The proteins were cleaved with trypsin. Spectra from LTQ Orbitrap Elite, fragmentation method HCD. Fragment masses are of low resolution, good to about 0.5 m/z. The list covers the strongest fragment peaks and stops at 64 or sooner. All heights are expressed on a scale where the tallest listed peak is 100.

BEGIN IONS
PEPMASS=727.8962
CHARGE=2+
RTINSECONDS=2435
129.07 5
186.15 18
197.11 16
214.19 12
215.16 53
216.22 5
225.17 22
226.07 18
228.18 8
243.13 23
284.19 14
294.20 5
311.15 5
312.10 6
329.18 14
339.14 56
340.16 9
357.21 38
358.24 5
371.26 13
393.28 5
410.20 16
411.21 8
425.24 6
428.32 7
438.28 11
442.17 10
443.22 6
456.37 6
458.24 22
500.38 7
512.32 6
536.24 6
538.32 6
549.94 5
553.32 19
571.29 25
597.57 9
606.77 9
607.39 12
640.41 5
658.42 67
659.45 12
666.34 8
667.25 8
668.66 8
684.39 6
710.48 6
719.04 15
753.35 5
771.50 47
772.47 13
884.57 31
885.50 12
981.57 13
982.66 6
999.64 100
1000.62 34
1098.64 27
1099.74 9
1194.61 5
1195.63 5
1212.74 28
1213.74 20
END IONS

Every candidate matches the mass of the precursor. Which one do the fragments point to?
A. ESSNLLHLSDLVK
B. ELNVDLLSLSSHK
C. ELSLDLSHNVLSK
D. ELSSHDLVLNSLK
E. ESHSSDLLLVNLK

B, peptide ELNVDLLSLSSHK. b and y ion matches: 1 for A, 18 for B, 4 for C, 5 for D and 2 for E.

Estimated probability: 99%
Fragment matches: 999.64 y9, 658.42 y6, 339.14 b3-18, 215.16 a2, 771.50 y7, 357.21 b3, 1000.62 y9+i, 884.57 y8, 1212.74 y11, 1098.64 y10, 571.29 b5 or y5, 243.13 b2, 458.24 y4, 225.17 b2-18, 1213.74 y11+i, 553.32 b5-18 or y5-18, 719.04 precursor-18^2, 329.18 a3, 284.19 y2, 371.26 y3, 981.57 y9-18, 772.47 y7+i, 659.45 y6+i, 885.50 y8+i, 438.28 b4-18, 1099.74 y10+i, 666.34 b6-18, 428.32 a4, 500.38 y9^2, 982.66 y9-18+i, 684.39 b6, 456.37 b4, 1194.61 y11-18, 640.41 y6-18, 358.24 b3+i, 129.07 y1-18, 549.94 y10^2